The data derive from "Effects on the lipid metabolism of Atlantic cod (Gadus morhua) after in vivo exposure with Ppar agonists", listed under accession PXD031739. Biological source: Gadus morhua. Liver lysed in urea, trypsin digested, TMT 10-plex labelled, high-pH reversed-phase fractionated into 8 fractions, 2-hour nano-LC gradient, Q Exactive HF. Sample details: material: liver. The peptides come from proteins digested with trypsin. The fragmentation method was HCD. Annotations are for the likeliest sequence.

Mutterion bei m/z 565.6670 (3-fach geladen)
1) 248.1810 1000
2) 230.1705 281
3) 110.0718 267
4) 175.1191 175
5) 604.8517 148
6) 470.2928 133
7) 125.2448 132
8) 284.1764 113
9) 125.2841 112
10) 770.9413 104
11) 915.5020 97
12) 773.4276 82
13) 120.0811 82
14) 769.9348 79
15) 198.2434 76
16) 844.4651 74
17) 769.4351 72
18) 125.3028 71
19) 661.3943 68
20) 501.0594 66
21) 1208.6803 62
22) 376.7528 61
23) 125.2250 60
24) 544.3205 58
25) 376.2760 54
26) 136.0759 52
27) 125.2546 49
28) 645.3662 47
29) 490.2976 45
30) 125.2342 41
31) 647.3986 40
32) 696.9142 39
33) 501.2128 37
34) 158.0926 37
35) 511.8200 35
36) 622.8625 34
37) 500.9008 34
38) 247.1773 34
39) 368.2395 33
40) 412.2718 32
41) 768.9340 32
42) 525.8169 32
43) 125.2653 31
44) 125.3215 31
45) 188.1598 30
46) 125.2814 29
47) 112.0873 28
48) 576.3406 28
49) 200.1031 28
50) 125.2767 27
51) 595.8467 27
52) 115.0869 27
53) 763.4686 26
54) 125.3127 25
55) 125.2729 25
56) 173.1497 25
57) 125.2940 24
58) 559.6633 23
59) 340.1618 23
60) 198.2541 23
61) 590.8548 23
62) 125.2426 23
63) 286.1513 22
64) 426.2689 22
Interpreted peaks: y1 +R at 175.1191, y5 at 544.3205, y6 +T at 645.3662, y8 +GA at 773.4276, y9 +A at 844.4651, y10 +A at 915.5020, b6++ at 426.2689, b8++ +AG at 490.2976, b9++ +A at 525.8169, b10++ +T at 576.3406, b11++ +G at 604.8517, b12++ +L at 661.3943, b13++ +A at 696.9142, y1-NH3 at 158.0926, y2-NH3 at 286.1513, b2-NH3 at 470.2928, b3-NH3++ at 284.1764, b5-NH3 at 763.4686, b11-H2O++ at 595.8467, parent-H2O+++ at 559.6633, internal AAG at 200.1031, Imm-R-NH3 at 112.0873, tag ion at 230.1705
Rank 1: [TMT6plex]-TRPPVAAGATGLAQR [confident]
Modified residues: a TMT 6/10/11-plex tag on the N-terminus
Formula: C70[13C]4H128N23[15N]O21
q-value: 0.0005
Organism: Gadus morhua
Observed mass: 1693.979 Da
Residues the ladder does not order: T1-V5